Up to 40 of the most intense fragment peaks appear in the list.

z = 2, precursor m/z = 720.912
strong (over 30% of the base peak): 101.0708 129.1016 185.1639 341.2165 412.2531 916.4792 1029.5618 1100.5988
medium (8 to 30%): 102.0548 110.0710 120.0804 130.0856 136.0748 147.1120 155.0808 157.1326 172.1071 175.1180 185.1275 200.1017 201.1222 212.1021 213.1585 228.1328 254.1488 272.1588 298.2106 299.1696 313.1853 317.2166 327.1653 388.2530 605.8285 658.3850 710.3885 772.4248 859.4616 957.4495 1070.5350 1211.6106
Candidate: LVQALGSNGNVAGIK (confident)
Modifications: none | Molecular formula: C62H109N19O20 | Theoretical neutral mass: 1439.8096 Da | Bonds covered: 10 of 14 | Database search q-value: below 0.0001 | Protein match: Leucine rich pentatricopeptide repeat containing (LRPPRC, A0A671YBL8) | Protein positions: 1189-1203 | Measured neutral mass: 1439.809 Da | Residues whose order the peaks leave open: L1-V2, G9-V11, G13-I14
Identified fragments: 101.0708: imm(Q), 129.1016: y1-H2O, 130.0856: y1-NH3, 147.1120: y1, 157.1326: int. AL-CO, 172.1071: int. QA-CO, 185.1275: int. AL, 185.1639: a2, 200.1017: int. QA, 213.1585: b2, 228.1328: int. VQ, 299.1696: int. VQA, 313.1853: int. QAL, 317.2166: y3, 341.2165: b3, 388.2530: y4, 412.2531: b4, 605.8285: y13-H2O++, 658.3850: y7, 772.4248: y8, 859.4616: y9, 916.4792: y10, 1029.5618: y11, 1100.5988: y12

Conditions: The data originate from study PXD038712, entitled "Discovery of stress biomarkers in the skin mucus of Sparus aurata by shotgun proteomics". Sample origin: Sparus aurata. Sample details: material: skin mucus; treatment: hypoxia. Protein cleavage by trypsin. Analysis was carried out on Q Exactive.